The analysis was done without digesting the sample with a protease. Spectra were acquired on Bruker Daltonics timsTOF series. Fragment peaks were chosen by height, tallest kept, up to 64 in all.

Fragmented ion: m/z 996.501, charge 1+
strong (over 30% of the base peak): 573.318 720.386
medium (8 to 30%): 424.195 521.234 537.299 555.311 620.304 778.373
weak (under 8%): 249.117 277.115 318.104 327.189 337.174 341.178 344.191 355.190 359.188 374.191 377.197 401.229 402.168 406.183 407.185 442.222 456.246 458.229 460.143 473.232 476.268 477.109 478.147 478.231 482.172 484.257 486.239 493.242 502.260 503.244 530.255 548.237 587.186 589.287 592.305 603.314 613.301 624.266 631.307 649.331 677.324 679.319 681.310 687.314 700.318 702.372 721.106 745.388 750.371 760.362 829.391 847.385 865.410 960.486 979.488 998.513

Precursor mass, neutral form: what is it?
It is 995.494 Da, since (m/z − 1.00728) × 1 gives that value.

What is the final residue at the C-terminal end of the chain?
It is leucine or isoleucine (L/I).

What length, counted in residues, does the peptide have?
It has 9 residues.

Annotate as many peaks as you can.
a2 (249.117) | b2 (277.115) | internal-FPV (344.191) | internal-PVGT (355.190) | y4-H2O (359.188) | y4 (377.197) | internal-PVGTS (442.222) | internal-EFPV (473.232) | y5 (476.268) | a4 (493.242) | b4 (521.234) | y6-H2O (555.311) | y6 (573.318) | a5 (592.305) | b5 (620.304) | a6 (649.331) | b6 (677.324) | y7-H2O (702.372) | y7 (720.386) | a7 (750.371) | b7-H2O (760.362) | b7 (778.373) | b8-H2O (847.385) | b8 (865.410)

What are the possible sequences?
FEFPVGTSL
Estimated probability: 0.99
Lower-ranked matches: -

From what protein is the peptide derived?
Complement receptor type 1 (CR1, P17927), residues 1414 to 1422.

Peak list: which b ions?
b2, b4, b5, b6, b7 and b8.

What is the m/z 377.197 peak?
The ion y4 gives the peak at m/z 377.197; it corresponds to the last 4 residues (GTSL), charge 1+.

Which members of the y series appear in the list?
y4, y5, y6 and y7.